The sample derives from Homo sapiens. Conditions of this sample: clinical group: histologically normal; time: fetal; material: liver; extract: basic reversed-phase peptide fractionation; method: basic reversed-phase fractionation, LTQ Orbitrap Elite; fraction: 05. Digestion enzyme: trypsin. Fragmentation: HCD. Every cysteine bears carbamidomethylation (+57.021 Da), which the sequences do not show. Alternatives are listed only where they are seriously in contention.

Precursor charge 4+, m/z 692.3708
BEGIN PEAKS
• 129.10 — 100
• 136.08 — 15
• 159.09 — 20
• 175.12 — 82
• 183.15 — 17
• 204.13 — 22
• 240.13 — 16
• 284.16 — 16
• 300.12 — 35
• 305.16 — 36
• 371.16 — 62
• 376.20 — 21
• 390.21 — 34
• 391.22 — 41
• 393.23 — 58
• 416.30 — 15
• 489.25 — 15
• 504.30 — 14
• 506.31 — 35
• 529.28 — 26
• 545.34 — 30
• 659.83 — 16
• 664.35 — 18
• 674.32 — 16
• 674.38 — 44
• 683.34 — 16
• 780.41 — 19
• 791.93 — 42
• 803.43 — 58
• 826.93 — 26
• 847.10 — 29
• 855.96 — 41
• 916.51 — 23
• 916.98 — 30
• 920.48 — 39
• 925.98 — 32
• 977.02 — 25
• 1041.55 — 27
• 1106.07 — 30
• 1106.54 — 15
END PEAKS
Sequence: KVAEKEELEQGSRPAPTLEEEKIR
Confidence: 99%
Next best: nothing close
PTMs: none
Species: Homo sapiens
Precursor neutral mass: 2765.454 Da
Residues whose order the peaks leave open: K1-V2, A3-E4, G11-A15, P16-T17, K22-I23
Interpreted peaks:
| m/z | ion |
|---|---|
| 175.12 | y(1) |
| 416.30 | y(3) |
| 545.34 | y(4) |
| 803.43 | y(6) |
| 916.51 | y(7) |
| 791.93 | y(14)^2+ |
| 855.96 | y(15)^2+ |
| 920.48 | y(16)^2+ |
| 977.02 | y(17)^2+ |
| 1041.55 | y(18)^2+ |
| 1106.07 | y(19)^2+ |
| 780.41 | y(20)^3+ |
| 847.10 | y(22)^3+ |
| 826.93 | b(15)^2+ |
| 925.98 | b(17)^2+ |
| 916.98 | b(17)-H2O^2+ |